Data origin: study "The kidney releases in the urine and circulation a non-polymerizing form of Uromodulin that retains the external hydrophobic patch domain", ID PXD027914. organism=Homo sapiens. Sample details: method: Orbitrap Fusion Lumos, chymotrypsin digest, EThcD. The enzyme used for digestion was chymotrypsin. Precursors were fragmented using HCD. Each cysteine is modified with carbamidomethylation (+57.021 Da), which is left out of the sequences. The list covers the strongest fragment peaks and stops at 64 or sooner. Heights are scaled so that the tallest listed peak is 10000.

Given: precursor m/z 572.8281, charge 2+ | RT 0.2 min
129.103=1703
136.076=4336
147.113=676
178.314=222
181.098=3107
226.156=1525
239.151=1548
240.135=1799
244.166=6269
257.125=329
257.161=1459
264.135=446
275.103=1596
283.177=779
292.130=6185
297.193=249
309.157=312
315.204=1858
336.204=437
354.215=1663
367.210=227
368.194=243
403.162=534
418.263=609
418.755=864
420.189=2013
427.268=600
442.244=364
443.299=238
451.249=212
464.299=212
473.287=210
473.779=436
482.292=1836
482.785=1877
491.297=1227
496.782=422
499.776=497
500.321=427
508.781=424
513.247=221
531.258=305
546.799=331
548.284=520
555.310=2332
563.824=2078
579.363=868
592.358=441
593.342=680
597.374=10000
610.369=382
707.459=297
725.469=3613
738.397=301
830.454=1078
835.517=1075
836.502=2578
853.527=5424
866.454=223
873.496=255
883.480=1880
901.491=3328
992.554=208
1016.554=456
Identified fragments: y(1) +K = 147.113, y(2) +P = 244.166, y(3) +A = 315.204, y(4) +K = 443.299, y(5) +G = 500.321, y(6) +P = 597.374, y(7) +K = 725.469, y(8) +Q = 853.527, y(8)++ = 427.268, y(9)++ +Q = 491.297, b(2) +YQ = 292.130, b(3) +Q = 420.189, b(4) +K = 548.284, b(7) +PGK = 830.454, b(8) +A = 901.491, b(8)++ = 451.249, b(9)++ +P = 499.776, y(1)-H2O = 129.103, y(2)-H2O = 226.156, y(3)-H2O = 297.193, y(8)-NH3 = 836.502, y(8)-NH3++ = 418.755, y(9)-NH3++ = 482.785, b(2)-NH3 = 275.103, b(3)-NH3 = 403.162, b(4)-NH3 = 531.258, b(8)-H2O = 883.480, b(8)-H2O++ = 442.244, a(2) = 264.135, a(8) = 873.496, precursor-H2O++ = 563.824, int(QQ) = 257.125, int(QK) = 257.161, int(KPG) = 283.177, int(QKP) = 354.215, immonium Y = 136.076
Possible identities:
- YQQKPGKAPK [almost certain, 99%]
Monoisotopic mass: 1143.6400 Da
Mass error: +1.4 ppm
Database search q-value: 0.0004
Order not shown by the fragments: none